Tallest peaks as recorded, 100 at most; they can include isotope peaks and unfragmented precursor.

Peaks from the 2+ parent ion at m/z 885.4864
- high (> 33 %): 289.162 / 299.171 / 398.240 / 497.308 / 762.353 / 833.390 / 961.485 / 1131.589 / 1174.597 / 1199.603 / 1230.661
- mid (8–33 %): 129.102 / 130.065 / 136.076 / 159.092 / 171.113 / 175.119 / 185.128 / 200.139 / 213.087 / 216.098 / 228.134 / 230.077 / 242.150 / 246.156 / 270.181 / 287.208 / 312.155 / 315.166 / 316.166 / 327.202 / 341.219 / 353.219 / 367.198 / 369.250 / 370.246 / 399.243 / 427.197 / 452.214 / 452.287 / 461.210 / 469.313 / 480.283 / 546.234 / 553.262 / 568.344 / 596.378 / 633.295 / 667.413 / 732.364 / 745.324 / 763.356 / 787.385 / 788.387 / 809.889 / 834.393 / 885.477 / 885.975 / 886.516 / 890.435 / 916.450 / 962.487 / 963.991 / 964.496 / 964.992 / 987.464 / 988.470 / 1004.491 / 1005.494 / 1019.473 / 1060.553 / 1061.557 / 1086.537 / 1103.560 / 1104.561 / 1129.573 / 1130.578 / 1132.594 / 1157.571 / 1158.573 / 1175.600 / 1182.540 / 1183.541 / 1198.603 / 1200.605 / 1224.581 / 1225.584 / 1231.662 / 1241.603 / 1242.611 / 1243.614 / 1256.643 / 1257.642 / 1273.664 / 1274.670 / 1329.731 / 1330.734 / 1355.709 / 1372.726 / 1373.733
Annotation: 175.12 -> y1+ +R, 289.16 -> y2+ +N, 461.21 -> y4+ +GD, 762.35 -> y7+ +PGF, 833.39 -> y8+ +A, 1004.49 -> y9+ +K[Carbamyl], 1103.56 -> y10+ +V, 1174.60 -> y11+ +A, 1273.66 -> y12+ +V, 1372.73 -> y13+ +V, 270.18 -> b3+ +VGL, 398.24 -> b4+ +Q, 497.31 -> b5+ +V, 596.38 -> b6+ +V, 667.41 -> b7+ +A, 745.32 -> y7-NH3+, 987.46 -> y9-NH3+, 1086.54 -> y10-NH3+, 1157.57 -> y11-NH3+, 1256.64 -> y12-NH3+, 1355.71 -> y13-NH3+, 480.28 -> b5-NH3+, 129.10 -> a2+, 370.25 -> a4+, 469.31 -> a5+, 171.11 -> int GL, 200.14 -> int QV-CO, 228.13 -> int QV, 230.08 -> int DN, 242.15 -> int LQ, 299.17 -> int GLQ, 327.20 -> int QVV, 341.22 -> int LQV, 369.25 -> int VVAV, 399.24 -> b4+ 13C, 763.36 -> y7+ 13C, 834.39 -> y8+ 13C, 988.47 -> y9-NH3+ 13C, 1005.49 -> y9+ 13C, 1104.56 -> y10+ 13C, 1158.57 -> y11-NH3+ 13C, 1175.60 -> y11+ 13C, 1257.64 -> y12-NH3+ 13C, 1274.67 -> y12+ 13C, 1373.73 -> y13+ 13C
What it could be:
  VGLQVVAVK[Carbamyl]APGFGDNR: very likely, 90%
PTMs: carbamylation on K9
Molecular formula: C78H128N24O23
Precursor error: -0.1 ppm
Cleavages seen: 11 of 16
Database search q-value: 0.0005
Taxon: Homo sapiens
Neutral mass: 1768.958 Da

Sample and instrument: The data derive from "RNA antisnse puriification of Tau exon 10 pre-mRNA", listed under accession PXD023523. The sample was obtained from Homo sapiens. Experimental condition: strain: SH-SY5Y; material: cells; genotype: stably expressing Tau minigene; treatment: GAPDH mRNA probe pull-down (control); extract: RNA antisense purification after UV crosslinking. The peptides result from digestion with trypsin. Mass spectrometer Q Exactive HF, fragmentation HCD.